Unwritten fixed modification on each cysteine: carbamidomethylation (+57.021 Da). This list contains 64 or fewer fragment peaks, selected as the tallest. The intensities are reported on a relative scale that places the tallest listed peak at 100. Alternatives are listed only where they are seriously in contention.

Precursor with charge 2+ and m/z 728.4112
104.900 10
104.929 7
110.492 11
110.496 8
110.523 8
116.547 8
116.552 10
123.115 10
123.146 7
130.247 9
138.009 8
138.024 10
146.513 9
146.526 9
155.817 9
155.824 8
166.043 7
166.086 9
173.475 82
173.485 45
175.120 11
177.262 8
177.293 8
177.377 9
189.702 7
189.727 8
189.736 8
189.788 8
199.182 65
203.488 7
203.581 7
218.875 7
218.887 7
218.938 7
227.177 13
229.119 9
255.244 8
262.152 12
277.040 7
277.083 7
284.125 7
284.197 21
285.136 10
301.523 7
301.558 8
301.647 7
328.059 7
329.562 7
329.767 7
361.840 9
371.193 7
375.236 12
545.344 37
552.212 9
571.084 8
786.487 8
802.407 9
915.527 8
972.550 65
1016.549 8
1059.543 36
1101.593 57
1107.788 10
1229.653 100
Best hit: LIGAEGEQLGIISR [99%]
Mods: none
Elemental formula: C63H110N18O21
Calculated monoisotopic mass: 1454.8093 Da
Error: -1.0 ppm
Intensity explained: 43%
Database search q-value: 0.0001
Measured neutral mass: 1454.808 Da
Ion assignments:
y1	175.120
a2	199.182
b2	227.177
y2	262.152
b3	284.197
int. EQL	371.193
y3	375.236
y5	545.344
y7	786.487
y8	915.527
y9	972.550
y10	1101.593
y12	1229.653

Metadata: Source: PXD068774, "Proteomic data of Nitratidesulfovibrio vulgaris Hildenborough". Sample organism: Nitratidesulfovibrio vulgaris str. Hildenborough. Cell pellets freeze-thaw lysed, deoxycholate, DTT/IAA, in-solution trypsin digestion, BSA spike, C18 ziptip desalting; nanoLC C18 120-min gradient, Orbitrap Fusion positive mode, CID MS2 in ion trap, label-free. Recorded for this sample: strain: Hildenborough DSM 644; material: whole cell pellet; treatment: no sulfamethoxazole; dose: 0 µM; medium: hydrogen, acetate, sulfate; time: day 31, late stationary phase; extract: tryptic digest of crude extract. Digestion enzyme: trypsin. Measured on Orbitrap Fusion (HCD).